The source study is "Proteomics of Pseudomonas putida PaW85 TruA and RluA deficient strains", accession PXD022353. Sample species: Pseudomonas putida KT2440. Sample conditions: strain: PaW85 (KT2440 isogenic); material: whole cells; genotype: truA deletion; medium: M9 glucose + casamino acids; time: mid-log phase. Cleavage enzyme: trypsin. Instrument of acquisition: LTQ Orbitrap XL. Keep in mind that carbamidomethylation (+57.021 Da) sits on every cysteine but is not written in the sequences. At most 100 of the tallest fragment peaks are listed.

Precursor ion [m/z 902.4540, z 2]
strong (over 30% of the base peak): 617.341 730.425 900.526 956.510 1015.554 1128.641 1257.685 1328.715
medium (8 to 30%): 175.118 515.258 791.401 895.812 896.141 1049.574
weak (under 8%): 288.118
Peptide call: SAESTAEIDGLLGNLASR [leaning, 65%]; TADSTAEIDGLLGNLASR [doubtful, 25%]
Neutral mass: 1802.893 Da
Labelled peaks, taking the likeliest candidate: y1 = 175.118 | y6 = 617.341 | y7 = 730.425 | y9 = 900.526 | y10 = 1015.554 | y11 = 1128.641 | y12 = 1257.685 | y13 = 1328.715 | b3 = 288.118